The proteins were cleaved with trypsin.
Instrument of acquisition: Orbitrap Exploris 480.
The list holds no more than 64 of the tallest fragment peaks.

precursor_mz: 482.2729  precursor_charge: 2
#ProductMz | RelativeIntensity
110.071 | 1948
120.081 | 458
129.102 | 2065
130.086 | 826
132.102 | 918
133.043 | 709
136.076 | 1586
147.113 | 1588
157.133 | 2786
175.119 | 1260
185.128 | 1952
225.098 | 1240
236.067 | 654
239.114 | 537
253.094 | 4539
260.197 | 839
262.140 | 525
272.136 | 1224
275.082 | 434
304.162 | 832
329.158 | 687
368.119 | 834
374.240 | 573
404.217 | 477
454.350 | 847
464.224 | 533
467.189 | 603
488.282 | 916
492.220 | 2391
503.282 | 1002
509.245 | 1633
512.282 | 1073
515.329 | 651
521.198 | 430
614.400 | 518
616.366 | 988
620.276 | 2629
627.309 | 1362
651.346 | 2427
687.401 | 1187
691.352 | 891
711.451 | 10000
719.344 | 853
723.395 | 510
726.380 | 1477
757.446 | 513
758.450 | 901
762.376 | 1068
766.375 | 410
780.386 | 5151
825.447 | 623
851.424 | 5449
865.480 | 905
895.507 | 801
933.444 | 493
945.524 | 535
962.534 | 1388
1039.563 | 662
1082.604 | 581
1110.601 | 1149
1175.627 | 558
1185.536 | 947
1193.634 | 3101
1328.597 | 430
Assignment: DHPVLLNR (prob. 95%)
Modified residues: none
Formula: C42H70N14O12
Identified fragments: 110.071 = immonium H, 175.119 = y1+, 225.098 = a2+, 253.094 = b2+, 272.136 = y2-NH3+, 515.329 = y4+, 614.400 = y5+, 711.451 = y6+
Further peaks fit a co-eluting peptide: LAEYNNLK, charge 2, m/z 482.76; its peaks: 147.113 = y1+, 185.128 = b2+, 260.197 = y2+, 374.240 = y3+, 488.282 = y4+, 651.346 = y5+, 780.386 = y6+, 851.424 = y7+